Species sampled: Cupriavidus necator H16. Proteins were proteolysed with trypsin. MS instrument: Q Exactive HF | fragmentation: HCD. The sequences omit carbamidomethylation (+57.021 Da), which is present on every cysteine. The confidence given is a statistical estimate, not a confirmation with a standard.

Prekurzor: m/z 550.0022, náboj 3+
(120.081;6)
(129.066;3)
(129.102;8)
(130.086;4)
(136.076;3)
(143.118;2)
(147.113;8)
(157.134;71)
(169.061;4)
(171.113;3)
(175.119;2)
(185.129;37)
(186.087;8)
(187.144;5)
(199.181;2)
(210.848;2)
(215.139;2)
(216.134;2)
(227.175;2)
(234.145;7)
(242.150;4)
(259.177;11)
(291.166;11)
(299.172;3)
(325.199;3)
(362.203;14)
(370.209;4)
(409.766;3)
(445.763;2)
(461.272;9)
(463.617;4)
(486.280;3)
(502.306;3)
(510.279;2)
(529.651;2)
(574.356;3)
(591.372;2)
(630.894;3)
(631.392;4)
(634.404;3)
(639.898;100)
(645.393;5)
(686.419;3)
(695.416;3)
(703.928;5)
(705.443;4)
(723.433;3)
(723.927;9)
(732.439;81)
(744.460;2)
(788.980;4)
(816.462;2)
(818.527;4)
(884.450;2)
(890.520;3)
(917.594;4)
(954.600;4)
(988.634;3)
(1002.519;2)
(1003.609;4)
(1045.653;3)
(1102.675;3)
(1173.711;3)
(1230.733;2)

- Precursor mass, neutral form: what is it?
  Take the m/z, subtract 1.00728, multiply what remains by 3, and you get 1646.985 Da.

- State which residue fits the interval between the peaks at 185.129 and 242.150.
  Observed 57.021, residue mass 57.021, matched to glycine (G).

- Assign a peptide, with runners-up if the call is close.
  {"ALGQPARPLVAIVAGSK": "near certain"}

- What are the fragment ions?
    147.113 y1
  234.145 y2
  291.166 y3
  362.203 y4
  461.272 y5
  574.356 y6
  645.393 y7
  744.460 y8
  954.600 y10
  591.372 y12²⁺
  639.898 y13²⁺
  703.928 y14²⁺
  732.439 y15²⁺
  788.980 y16²⁺
  185.129 b2
  242.150 b3
  370.209 b4
  1003.609 b10
  502.306 b10²⁺
  129.102 y1-H2O
  130.086 y1-NH3
  216.134 y2-H2O
  630.894 y13-H2O²⁺
  631.392 y13-NH3²⁺
  695.416 y14-NH3²⁺
  723.433 y15-H2O²⁺
  723.927 y15-NH3²⁺
  157.134 a2
  129.066 int. AG
  143.118 int. LG-CO
  171.113 int. LG
  186.087 int. GQ
  299.172 int. LGQ
  325.199 int. PAR
  634.404 int. PARPLV